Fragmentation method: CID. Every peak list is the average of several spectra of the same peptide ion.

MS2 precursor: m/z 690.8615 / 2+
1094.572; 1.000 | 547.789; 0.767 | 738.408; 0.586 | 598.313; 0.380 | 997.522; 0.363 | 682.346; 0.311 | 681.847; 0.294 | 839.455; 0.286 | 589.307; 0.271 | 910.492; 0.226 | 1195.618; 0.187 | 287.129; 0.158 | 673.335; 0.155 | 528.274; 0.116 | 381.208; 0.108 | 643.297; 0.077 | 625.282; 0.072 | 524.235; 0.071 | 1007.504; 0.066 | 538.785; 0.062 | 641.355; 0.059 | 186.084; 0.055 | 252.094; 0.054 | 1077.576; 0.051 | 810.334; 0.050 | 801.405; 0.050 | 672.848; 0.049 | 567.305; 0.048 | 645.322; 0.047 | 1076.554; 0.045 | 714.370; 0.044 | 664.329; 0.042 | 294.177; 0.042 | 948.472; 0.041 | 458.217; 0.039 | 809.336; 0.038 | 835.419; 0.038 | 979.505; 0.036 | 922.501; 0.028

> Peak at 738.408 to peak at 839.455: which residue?
Gap: 101.047 | Match: threonine (T) | Residue mass: 101.048

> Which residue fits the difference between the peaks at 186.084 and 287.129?
The match is threonine (T): gap 101.045, residue mass 101.048.

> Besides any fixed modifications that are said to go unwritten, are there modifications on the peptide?
Nope.

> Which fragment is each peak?
1094.57 is y10 | 547.79 is y10++ | 738.41 is y6 | 598.31 is y11++ | 997.52 is y9 | 682.35 is parent-H2O++ 13C | 681.85 is parent-H2O++ | 839.46 is y7 | 589.31 is y11-H2O++ | 910.49 is y8 | 1195.62 is y11 | 287.13 is b3 | 528.27 is y4 | 381.21 is y3 | 643.30 is b7 | 625.28 is b7-H2O | 524.24 is b6-H2O | 538.79 is y10-H2O++ | 641.36 is y5 | 186.08 is b2 | 567.31 is int(PSATPL) | 1076.55 is y10-H2O | 294.18 is y2 | 835.42 is b9-H2O | 979.51 is y9-H2O

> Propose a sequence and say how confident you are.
{"GQTPSATPLFSFK": 0.99}